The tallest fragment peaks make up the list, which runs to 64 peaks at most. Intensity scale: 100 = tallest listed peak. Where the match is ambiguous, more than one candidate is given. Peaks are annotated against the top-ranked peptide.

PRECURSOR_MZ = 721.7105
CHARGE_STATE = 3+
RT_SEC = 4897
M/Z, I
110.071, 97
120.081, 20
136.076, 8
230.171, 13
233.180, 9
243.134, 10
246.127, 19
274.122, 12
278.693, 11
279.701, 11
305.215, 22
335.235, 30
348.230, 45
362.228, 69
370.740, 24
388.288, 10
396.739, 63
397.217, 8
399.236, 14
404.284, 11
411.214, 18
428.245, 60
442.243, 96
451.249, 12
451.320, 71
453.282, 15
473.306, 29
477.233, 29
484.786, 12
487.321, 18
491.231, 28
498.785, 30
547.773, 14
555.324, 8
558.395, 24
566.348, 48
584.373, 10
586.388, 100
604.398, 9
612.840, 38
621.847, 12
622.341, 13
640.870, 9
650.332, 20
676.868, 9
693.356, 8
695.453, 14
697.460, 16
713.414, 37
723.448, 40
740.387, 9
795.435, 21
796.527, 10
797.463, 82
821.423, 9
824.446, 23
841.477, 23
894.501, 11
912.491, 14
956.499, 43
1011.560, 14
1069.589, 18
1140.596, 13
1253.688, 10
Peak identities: y1+ 451.320; y2+ 566.348; y3+ 713.414; y4+ 841.477; y5+ 956.499; y6+ 1069.589; y9++ 740.387; b1+ 404.284; b4+ 821.423; b4++ 411.214; b5++ 491.231; b6++ 547.773; y4-NH3+ 824.446; b2-H3PO4+ 473.306; b3-H3PO4+ 586.388; b4-H3PO4+ 723.448; b4-H3PO4++ 362.228; b5-H3PO4++ 442.243; b6-H3PO4++ 498.785; b7-H3PO4++ 555.324; b8-H3PO4++ 612.840; b9-H3PO4++ 676.868; int. C[+57.0215]L-CO 246.127; int. C[+57.0215]L 274.122; H immonium 110.071; F immonium 120.081; intact tag 305.215
Possible sequences:
#1 [+304.2071]-VS[+79.9663]LHC[+57.0215]LLDQFDK[+304.2071], firm
PTMs: a TMTpro tag on the N-terminus, phosphorylation on S2, carbamidomethylation on C5 and a TMTpro tag on K12 | Elemental formula: C81[13C]14H154N19[15N]4O29PS | Explained intensity: 57% | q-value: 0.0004 | Protein's organism: Homo sapiens | Measured neutral mass: 2162.110 Da | Residues whose order the peaks leave open: S2-L3

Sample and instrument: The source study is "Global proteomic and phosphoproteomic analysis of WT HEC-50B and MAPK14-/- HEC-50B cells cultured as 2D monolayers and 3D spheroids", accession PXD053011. Species of origin: Homo sapiens. Recorded for this sample: strain: HEC-50B; material: cells; time: 12 days culture; extract: phosphopeptides (Fe-NTA enrichment); mixed conditions: wild type and MAPK14 knockout, 2D monolayer and 3D spheroid; fraction: 2. Proteolysis: trypsin. Peptides were fragmented with HCD and the spectra were recorded on Orbitrap Exploris 480.